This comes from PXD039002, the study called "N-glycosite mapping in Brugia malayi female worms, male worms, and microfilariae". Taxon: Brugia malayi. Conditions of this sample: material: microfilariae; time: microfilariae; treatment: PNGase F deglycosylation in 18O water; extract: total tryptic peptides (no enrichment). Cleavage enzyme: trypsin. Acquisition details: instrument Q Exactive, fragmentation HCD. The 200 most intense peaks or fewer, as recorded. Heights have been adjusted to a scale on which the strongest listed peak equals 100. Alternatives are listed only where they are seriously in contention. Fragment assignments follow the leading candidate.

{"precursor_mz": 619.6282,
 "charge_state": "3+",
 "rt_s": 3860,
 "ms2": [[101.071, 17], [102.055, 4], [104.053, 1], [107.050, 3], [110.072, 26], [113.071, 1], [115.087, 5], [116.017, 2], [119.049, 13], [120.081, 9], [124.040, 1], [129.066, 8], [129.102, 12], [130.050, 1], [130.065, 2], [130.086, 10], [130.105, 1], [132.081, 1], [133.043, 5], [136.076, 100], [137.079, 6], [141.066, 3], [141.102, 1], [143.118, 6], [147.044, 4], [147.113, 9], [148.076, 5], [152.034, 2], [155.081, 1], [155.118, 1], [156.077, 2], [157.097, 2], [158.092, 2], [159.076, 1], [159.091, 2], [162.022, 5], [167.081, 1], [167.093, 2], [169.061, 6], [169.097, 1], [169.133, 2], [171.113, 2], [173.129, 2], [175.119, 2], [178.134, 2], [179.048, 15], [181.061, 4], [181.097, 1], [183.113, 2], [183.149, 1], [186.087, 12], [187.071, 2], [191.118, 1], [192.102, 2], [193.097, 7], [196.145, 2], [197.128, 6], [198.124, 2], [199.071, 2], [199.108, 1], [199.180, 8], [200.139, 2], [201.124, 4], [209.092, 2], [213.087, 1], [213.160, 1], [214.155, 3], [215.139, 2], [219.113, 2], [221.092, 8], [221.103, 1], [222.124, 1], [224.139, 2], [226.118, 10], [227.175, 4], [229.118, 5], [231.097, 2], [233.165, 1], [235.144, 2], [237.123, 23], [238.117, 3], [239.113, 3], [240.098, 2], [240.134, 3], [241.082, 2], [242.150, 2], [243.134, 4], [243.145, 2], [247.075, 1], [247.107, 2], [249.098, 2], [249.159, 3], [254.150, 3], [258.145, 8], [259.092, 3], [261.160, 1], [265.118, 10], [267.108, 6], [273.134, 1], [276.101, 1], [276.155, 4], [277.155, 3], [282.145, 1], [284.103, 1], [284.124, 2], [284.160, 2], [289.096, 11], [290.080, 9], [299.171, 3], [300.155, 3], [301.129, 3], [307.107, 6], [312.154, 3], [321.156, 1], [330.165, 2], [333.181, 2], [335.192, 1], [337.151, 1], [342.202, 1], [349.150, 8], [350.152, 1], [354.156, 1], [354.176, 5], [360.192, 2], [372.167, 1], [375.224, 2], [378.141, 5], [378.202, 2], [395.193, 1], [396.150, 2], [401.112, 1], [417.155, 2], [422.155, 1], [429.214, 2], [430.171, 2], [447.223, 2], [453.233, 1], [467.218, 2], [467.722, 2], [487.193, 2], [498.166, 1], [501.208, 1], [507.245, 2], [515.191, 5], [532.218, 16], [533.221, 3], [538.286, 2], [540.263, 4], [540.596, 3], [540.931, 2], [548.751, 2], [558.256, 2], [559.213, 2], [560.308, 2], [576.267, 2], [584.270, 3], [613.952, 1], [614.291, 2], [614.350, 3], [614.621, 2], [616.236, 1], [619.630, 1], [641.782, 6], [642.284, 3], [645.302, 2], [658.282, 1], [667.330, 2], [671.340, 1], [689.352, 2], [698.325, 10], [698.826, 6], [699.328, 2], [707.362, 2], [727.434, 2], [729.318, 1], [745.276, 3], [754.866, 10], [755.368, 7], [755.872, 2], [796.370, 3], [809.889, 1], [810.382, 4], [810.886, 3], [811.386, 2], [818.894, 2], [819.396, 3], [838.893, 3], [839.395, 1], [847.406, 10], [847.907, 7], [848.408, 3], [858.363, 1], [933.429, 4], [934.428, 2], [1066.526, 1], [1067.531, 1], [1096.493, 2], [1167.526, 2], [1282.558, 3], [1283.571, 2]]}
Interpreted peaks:
y1	147.11
y2	276.16
y3	375.22
y4	538.29
y5	667.33
y6	796.37
y7	933.43
y7^2+	467.22
y8	1096.49
y8^2+	548.75
y9	1167.53
y9^2+	584.27
y10	1282.56
y10^2+	641.78
y11^2+	698.33
y12^2+	754.87
y13^2+	818.89
y14^2+	847.41
b2	221.09
b3	349.15
y1-18	129.10
y1-17	130.09
y2-18	258.15
y13-18^2+	809.89
y13-17^2+	810.38
y14-17^2+	838.89
a2	193.10
a3	321.16
precursor-17^3+	613.95
precursor^3+	619.63
GQL internal	299.17
LDA internal	300.16
LLD internal	342.20
AYH internal	372.17
HEE-18 internal	378.14
HEE internal	396.15
EEY internal	422.16
YHE internal	430.17
DAYH internal	487.19
AYHE internal	501.21
YHEE internal	559.21
imm. Q	101.07
imm. E	102.06
imm. H	110.07
imm. Y	136.08
imm. Y isotope	137.08
b3 isotope	350.15
y7^2+ isotope	467.72
precursor-17^3+ isotope	614.29
precursor-17^3+ 2nd isotope	614.62
y10^2+ isotope	642.28
y11^2+ isotope	698.83
y11^2+ 2nd isotope	699.33
y12^2+ isotope	755.37
y12^2+ 2nd isotope	755.87
y13-17^2+ isotope	810.89
y13-17^2+ 2nd isotope	811.39
y13^2+ isotope	819.40
y14-17^2+ isotope	839.40
y14^2+ isotope	847.91
y14^2+ 2nd isotope	848.41
y7 isotope	934.43
y10 isotope	1283.57
First choice: YGQLLDAYHEEYVEK, high
Molecular formula: C85H121N19O28
Monoisotopic mass: 1855.8628 Da
Precursor error: -0.0 ppm
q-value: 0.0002
Protein match: BMA-LAM-3 (bma-lam-3, A0A0I9N666)
Taxon: Brugia malayi
Precursor neutral mass: 1855.863 Da